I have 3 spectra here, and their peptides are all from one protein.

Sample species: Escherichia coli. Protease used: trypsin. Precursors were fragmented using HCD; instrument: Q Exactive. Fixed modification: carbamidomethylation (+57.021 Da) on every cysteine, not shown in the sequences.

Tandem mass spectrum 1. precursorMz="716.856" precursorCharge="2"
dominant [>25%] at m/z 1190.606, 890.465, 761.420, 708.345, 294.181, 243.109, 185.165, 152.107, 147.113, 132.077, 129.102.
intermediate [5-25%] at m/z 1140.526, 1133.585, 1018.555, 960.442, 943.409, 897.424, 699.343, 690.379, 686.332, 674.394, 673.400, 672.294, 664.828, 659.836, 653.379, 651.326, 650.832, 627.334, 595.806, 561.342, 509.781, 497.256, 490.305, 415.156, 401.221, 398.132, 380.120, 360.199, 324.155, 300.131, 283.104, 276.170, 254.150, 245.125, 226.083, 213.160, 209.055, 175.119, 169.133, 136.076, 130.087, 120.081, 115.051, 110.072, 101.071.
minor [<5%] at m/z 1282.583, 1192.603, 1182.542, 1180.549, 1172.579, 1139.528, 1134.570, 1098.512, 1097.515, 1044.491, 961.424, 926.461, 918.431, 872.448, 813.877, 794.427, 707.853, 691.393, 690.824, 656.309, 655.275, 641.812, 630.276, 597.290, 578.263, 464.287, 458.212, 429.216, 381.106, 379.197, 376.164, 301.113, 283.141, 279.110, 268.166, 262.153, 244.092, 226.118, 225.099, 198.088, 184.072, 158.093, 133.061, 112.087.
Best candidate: NQGDKEAEAK[+68.0262]FK
ID confidence: 99%
Interpreted peaks: 294.181: y2, 129.102: y1-H2O, 708.345: precursor-NH3++, 1190.606: y10, 243.109: b2, 147.113: y1, 761.420: y6, 890.465: y7, 226.083: b2-NH3, 651.326: y11-NH3++, 561.342: y4, 120.081: imm F, 130.087: y1-NH3, 490.305: y3, 595.806: y10++, 1018.555: y8, 101.071: imm Q, 650.832: y11-H2O++, 415.156: b4, 690.379: y5, 659.836: y11++, 943.409: b9, 276.170: y2-H2O, 300.131: b3, 1133.585: y9, 672.294: b6, 509.781: y8++, 1140.526: b10 isotope, 398.132: b4-NH3, 283.104: b3-NH3, 872.448: y7-H2O, 1139.528: b10, 301.113: internal QGD, 268.166: internal AK[+68.0262], 707.853: precursor-H2O++, 225.099: b2-H2O, 655.275: b6-NH3

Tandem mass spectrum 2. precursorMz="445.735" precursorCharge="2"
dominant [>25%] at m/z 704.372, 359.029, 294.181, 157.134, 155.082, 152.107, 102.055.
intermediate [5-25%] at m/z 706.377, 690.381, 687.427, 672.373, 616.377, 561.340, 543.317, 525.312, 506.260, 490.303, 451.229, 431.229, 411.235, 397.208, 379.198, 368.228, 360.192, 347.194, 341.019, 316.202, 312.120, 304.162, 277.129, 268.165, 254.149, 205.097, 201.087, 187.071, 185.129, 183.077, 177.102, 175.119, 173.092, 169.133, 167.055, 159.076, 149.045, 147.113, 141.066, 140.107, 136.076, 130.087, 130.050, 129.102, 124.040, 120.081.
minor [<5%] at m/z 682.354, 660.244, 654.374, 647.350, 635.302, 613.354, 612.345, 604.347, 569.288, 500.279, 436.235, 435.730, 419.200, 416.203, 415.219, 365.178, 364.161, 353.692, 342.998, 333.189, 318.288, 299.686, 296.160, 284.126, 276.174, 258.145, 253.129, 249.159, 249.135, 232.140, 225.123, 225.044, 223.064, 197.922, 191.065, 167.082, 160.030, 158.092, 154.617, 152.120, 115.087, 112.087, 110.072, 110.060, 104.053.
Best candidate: EAEAK[+68.0262]FK
ID confidence: 99%
Interpreted peaks: 102.055: a1, 294.181: y2, 183.077: b2-H2O, 129.102: y1-H2O, 147.113: y1, 561.340: y4, 490.303: y3, 120.081: imm F, 173.092: a2, 672.373: y5-H2O, 379.198: internal EAK[+68.0262]-H2O, 130.087: y1-NH3, 690.381: y5, 397.208: internal EAK[+68.0262], 201.087: b2, 312.120: b3-H2O

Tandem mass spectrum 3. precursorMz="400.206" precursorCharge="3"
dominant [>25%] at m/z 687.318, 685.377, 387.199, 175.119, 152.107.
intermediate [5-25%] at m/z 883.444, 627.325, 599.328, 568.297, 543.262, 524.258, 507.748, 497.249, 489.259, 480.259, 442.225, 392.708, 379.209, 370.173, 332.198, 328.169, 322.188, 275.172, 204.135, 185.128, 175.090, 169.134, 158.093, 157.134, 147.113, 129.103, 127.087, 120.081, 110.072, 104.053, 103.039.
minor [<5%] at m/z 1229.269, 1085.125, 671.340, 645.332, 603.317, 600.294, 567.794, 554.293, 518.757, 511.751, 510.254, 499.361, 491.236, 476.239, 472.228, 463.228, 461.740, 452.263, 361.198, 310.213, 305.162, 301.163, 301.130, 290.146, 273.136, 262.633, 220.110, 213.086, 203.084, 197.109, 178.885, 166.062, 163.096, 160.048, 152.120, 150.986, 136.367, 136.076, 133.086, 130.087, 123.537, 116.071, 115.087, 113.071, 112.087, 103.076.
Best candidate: LAMK[+68.0262]YHPDR
ID confidence: 99%
Interpreted peaks: 387.199: y3, 175.119: y1, 687.318: y5, 524.258: y4, 157.134: a2, 110.072: imm H, 883.444: y6, 442.225: y6++, 328.169: internal MK[+68.0262], 507.748: y7++, 104.053: imm M, 158.093: y1-NH3, 175.090: internal AM-CO, 185.128: b2, 370.173: y3-NH3, 497.249: internal K[+68.0262]YH, 543.262: y8++, 262.633: y4++, 301.130: internal YH, 112.087: imm R-NH3, 273.136: internal YH-CO, 491.236: internal MK[+68.0262]Y, 290.146: y2, 136.076: imm Y, 203.084: internal AM, 213.086: internal PD

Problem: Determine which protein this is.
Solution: Chaperone protein DnaJ (dnaJ, Q8XA65).

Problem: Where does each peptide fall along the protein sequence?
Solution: LAMKYHPDR (28-36), NQGDKEAEAKFK (37-48), EAEAKFK (42-48).

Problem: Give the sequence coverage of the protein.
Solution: 6% of the protein: 21 of 376 residues.